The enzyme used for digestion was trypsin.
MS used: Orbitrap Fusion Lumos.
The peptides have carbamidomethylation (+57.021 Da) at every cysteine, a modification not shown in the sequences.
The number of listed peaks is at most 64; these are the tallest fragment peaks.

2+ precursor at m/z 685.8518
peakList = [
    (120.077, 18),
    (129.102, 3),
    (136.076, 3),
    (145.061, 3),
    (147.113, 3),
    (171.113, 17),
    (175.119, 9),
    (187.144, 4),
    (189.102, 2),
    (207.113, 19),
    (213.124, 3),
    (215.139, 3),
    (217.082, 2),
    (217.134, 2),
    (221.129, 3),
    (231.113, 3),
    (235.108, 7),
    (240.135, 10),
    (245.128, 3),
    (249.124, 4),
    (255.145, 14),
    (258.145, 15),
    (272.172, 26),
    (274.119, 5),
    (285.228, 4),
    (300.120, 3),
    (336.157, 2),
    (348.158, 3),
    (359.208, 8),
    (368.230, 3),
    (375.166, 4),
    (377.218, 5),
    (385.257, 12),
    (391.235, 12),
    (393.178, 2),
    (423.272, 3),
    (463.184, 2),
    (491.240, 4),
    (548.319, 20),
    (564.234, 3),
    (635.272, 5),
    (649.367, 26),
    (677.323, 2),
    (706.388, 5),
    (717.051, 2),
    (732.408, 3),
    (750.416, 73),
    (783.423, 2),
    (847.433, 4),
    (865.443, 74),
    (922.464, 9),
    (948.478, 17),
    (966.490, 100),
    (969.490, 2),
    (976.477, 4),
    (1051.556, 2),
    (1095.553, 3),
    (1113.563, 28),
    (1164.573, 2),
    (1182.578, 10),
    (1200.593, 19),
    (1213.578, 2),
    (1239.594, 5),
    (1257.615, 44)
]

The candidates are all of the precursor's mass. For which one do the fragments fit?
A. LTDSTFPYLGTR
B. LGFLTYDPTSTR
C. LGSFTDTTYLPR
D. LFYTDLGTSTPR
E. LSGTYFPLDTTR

Choice C (LGSFTDTTYLPR).

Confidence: 99%
Marked peaks:
ion	m/z
y8	966.490
y7	865.443
y6	750.416
y11	1257.615
y9	1113.563
y2	272.172
y5	649.367
y4	548.319
y10	1200.593
internal-SF-CO	207.113
b2	171.113
y8-H2O	948.478
b3	258.145
y2-NH3	255.145
y3	385.257
b3-H2O	240.135
y10-H2O	1182.578
y1	175.119
internal-SF	235.108
y11-H2O	1239.594
internal-FT	249.124
y7-H2O	847.433
internal-FT-H2O	231.113
y3-NH3	368.230
y9-H2O	1095.553
imm(Y)	136.076
y6-H2O	732.408
internal-FT-CO	221.129
internal-GS	145.061
internal-TD	217.082
internal-GSFT	393.178
internal-SFT	336.157